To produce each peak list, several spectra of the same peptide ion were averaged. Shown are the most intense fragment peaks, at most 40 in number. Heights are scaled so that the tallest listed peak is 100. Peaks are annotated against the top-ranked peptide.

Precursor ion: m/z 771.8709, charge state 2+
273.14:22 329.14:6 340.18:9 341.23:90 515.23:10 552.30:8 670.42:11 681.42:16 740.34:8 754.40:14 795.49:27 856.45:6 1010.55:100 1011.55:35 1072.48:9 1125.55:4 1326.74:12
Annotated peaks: {"y6": 681.42, "y7": 795.49, "y9": 1010.55, "y12": 1326.74, "b5-H2O": 515.23, "b10-NH3": 1072.48, "y9 isotope": 1011.55}
Sequence: TDGQMTNNNLL[Label:13C(6)]MGK
Probability: 0.90
Modified residues: a heavy SILAC label on L11
Calculated mass: 1541.7273 Da
Share of listed intensity explained: 54%
Bond coverage: 4 of 13

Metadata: Organism(s): Escherichia coli. Fragmentation by HCD. Fragments were measured at unit resolution, so match them within 0.5 m/z.